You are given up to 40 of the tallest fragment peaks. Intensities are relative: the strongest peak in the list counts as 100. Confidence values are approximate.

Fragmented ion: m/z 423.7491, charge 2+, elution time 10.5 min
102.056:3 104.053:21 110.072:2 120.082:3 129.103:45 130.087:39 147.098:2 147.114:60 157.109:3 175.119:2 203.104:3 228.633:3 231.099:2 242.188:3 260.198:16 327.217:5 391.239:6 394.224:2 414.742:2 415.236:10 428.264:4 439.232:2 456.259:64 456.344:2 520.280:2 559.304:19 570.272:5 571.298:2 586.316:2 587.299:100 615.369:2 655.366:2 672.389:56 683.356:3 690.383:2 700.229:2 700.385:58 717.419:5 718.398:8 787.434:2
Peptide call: RAVEMLK
P(correct): 99%
PTMs: none
Chemical formula: C36H67N11O10S
Precursor error: +5.1 ppm
Intensity explained: 92%
Cleavages seen: 5 of 6
Neutral mass: 845.484 Da
Order not fixed by the main ion series: A2-V3
Matched peaks:
mz,ion
102.056,Imm-E
104.053,Imm-M
129.103,y1-H2O
130.087,y1-NH3
147.114,y1
228.633,b4++
242.188,y2-H2O
260.198,y2
327.217,b3
391.239,y3
414.742,p-H2O++
415.236,p-NH3++
428.264,a4
439.232,b4-NH3
456.259,b4
520.280,y4
559.304,a5
570.272,b5-NH3
587.299,b5
672.389,a6
683.356,b6-NH3
690.383,y6
700.385,b6

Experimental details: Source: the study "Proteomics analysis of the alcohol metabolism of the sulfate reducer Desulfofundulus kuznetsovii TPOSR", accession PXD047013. The sample was prepared from Desulfofundulus sp. TPOSR. Recorded for this sample: strain: TPOSR (DSM 110707); genome: GCF_011393055.1; material: cells; treatment: methanol (20 mM) as electron donor; time: mid-exponential phase. Protease: trypsin. Spectra from Orbitrap Exploris 480, fragmentation method HCD.